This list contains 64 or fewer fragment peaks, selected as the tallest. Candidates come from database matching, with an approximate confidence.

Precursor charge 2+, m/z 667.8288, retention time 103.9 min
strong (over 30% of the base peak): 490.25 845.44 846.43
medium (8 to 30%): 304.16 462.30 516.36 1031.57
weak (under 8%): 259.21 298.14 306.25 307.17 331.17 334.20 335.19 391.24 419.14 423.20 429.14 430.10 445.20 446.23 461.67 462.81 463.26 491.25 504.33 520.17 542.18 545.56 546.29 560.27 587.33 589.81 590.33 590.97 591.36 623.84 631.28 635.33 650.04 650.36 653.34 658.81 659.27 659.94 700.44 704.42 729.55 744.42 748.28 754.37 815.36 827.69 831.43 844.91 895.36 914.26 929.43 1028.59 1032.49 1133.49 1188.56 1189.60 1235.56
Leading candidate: VGFWPLDNVC(+57.02)K
Chance of being right: 0.99
Precursor error: -4.4 ppm | Intensity explained: 73% | Cleavages seen: 7 of 10 | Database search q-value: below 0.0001 | Measured neutral mass: 1333.643 Da | Residues whose order the peaks leave open: V1-G2, N8-V9, C10-K11
Explained peaks: 307.17 is y2, 520.17 is y4, 635.33 is y5, 845.44 is y7, 1031.57 is y8, 516.36 is y8++, 589.81 is y9++, 304.16 is b3, 490.25 is b4, 587.33 is b5, 700.44 is b6, 815.36 is b7, 462.30 is a4, 658.81 is precursor-H2O++, 491.25 is b4 13C, 846.43 is y7 13C, 1032.49 is y8 13C

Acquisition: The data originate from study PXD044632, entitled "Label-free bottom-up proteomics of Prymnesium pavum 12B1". Origin (species): Prymnesium parvum. Experimental condition: strain: 12B1; material: lyophilized cell pellet; extract: tryptic peptides (urea/SDS lysate). Proteolytic enzyme: trypsin. These are CID spectra acquired on Orbitrap Fusion. The fragment scans are low resolution (about ±0.5 m/z).